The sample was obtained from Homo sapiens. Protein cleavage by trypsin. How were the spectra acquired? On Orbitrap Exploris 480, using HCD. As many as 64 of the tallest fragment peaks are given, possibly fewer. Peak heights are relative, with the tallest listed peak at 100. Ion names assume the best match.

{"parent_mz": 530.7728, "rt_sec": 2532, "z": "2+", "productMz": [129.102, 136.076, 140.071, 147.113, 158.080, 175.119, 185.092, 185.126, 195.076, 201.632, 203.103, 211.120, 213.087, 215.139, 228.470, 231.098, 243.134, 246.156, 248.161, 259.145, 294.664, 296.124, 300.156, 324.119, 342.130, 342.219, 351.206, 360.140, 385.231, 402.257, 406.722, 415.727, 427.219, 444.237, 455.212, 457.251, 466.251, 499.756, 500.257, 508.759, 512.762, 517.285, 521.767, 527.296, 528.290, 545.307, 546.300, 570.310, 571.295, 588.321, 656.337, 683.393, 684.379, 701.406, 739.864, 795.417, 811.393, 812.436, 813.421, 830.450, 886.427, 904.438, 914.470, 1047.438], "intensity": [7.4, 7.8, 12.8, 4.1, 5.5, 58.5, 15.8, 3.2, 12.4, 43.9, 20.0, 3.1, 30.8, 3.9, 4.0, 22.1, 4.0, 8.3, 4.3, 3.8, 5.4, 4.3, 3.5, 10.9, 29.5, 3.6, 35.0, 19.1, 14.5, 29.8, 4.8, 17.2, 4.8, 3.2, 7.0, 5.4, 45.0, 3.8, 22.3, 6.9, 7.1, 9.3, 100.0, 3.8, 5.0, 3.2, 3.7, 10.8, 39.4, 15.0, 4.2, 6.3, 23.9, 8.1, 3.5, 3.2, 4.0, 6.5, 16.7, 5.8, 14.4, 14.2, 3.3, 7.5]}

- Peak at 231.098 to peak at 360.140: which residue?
  Peak-to-peak difference 129.042; matches glutamate (E), residue mass 129.043.

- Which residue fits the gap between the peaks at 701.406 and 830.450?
  The spacing of 129.044 matches glutamate (E), whose residue mass is 129.043.

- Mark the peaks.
  175.119: y1, 402.257: y3, 517.285: y4, 259.145: y4++, 588.321: y5, 294.664: y5++, 701.406: y6, 351.206: y6++, 830.450: y7, 415.727: y7++, 466.251: y8++, 231.098: b2, 360.140: b3, 886.427: b8, 385.231: y3-NH3, 500.257: y4-NH3, 570.310: y5-H2O, 571.295: y5-NH3, 683.393: y6-H2O, 684.379: y6-NH3, 812.436: y7-H2O, 813.421: y7-NH3, 406.722: y7-H2O++, 914.470: y8-NH3, 457.251: y8-H2O++, 213.087: b2-H2O, 342.130: b3-H2O, 455.212: b4-H2O, 203.103: a2, 521.767: parent-H2O++, 215.139: int(EL-CO), 243.134: int(EL), 300.156: int(LAD)

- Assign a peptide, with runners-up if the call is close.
  ETELADARR - 98%